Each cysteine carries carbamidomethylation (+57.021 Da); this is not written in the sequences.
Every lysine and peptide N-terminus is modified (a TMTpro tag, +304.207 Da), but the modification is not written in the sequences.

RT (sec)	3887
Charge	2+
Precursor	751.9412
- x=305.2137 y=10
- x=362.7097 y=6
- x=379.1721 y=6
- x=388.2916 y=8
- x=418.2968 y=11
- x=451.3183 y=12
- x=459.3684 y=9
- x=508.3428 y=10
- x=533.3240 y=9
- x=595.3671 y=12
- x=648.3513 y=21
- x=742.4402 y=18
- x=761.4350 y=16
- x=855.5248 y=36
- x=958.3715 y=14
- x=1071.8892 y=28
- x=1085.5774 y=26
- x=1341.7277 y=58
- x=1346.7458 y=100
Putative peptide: IDDLFSGK - 99%
Elemental formula: C56[13C]14H113N11[15N]4O20; Calculated mass: 1501.8637 Da; Share of listed intensity explained: 44%; Backbone bonds with an ion: 7 of 7; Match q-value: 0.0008; Protein: CD81 antigen (CD81, P60033); Protein's organism: Homo sapiens; Neutral mass: 1501.868 Da; Order taken from the database: none
Annotated peaks:
855.52	y(5)
1085.58	y(7)
648.35	b(3)
742.44	y(4)
761.44	b(4)
595.37	y(3)
451.32	y(1)
418.30	b(1)
305.21	tag ion
508.34	y(2)
533.32	b(2)

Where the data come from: Taxonomy: Homo sapiens. Conditions of this sample: run type: fraction series; extract: whole proteome (no phospho-enrichment); tmt channels: vehicle (DMSO) or ALK inhibitor (AL1), monoculture or coculture with fibroblasts, 4 replicates each; fraction: 19. The digestion used trypsin. Instrument of acquisition: Q Exactive.